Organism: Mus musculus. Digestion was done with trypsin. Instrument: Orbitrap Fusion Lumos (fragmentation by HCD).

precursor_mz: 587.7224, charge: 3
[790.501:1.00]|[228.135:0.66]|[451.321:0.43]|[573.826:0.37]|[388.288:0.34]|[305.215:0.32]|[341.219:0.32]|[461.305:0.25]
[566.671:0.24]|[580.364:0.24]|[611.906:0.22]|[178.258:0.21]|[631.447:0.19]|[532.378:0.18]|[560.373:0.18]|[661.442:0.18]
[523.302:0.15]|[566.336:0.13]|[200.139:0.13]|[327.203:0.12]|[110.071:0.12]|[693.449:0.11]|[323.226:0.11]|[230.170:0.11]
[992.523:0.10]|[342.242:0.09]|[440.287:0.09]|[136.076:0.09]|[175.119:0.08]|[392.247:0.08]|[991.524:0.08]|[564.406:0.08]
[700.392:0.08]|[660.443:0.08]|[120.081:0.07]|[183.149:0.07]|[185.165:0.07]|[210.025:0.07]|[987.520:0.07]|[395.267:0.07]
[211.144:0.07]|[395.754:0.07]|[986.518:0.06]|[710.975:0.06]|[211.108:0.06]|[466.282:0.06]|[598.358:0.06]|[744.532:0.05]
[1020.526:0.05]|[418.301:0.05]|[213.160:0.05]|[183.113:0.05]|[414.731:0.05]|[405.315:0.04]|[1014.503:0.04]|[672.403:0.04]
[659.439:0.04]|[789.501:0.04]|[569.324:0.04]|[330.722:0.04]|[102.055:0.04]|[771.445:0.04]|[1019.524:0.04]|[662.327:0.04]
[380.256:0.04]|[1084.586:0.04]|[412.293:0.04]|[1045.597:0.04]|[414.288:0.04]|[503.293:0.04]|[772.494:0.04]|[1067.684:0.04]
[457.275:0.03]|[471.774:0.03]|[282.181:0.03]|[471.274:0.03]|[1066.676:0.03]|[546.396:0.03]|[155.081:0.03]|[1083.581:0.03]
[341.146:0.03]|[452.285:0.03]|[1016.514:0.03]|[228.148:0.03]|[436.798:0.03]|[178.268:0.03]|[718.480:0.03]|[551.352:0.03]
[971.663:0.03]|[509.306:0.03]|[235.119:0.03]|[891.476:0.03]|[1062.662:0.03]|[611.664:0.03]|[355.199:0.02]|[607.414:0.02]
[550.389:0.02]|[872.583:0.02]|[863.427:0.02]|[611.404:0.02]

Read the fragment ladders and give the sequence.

Precursor neutral mass is 1760.145 Da (m/z 587.7224, charge state 3+).

The y-ion series, read from the C-terminus, with a start of 19.018 (water plus a proton):
y1 451.321: +432.303 = K(+304.21)
y2 580.364: +129.043 = E
y3 693.449: +113.085 = L/I
y4 790.501: +97.052 = P
Taking the last y ion from MH+ leaves 970.65 = an open gap

b fragments, read from the N-terminus, starting with one proton (1.007):
b2 228.135: +227.128 = tentatively A + R, or L/I + N, or Q + V, order unknown
b3 341.219: +113.084 = L/I
b4 440.287: +99.068 = V
b6 971.663: +531.376 = tentatively K(+304.21) + V, order unknown

So far the sequence reads <227.128>LV<531.376>PLEK(+304.21), with masses in place of the unread parts. I and L are not distinguished.

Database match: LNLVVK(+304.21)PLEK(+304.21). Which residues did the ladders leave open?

- LN: calculated 227.127, observed 227.128
- VK(+304.21): calculated 531.371, observed 531.376
Total: 1760.142 Da calculated, 1760.145 Da from the precursor.

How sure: almost certain
Fragment matches: 790.501 = y4+; 228.135 = b2+; 451.321 = y1+; 305.215 = intact tag; 341.219 = b3+; 580.364 = y2+; 611.906 = y5++; 631.447 = internal VVK(+304.21); 661.442 = y6++; 200.139 = a2+; 327.203 = internal NLV; 693.449 = y3+; 440.287 = b4+; 395.754 = y4++; 710.975 = y7++; 211.108 = b2-NH3+; 744.532 = internal LVVK(+304.21); 102.055 = Imm-E; 412.293 = a4+; 772.494 = y4-H2O+; 971.663 = b6+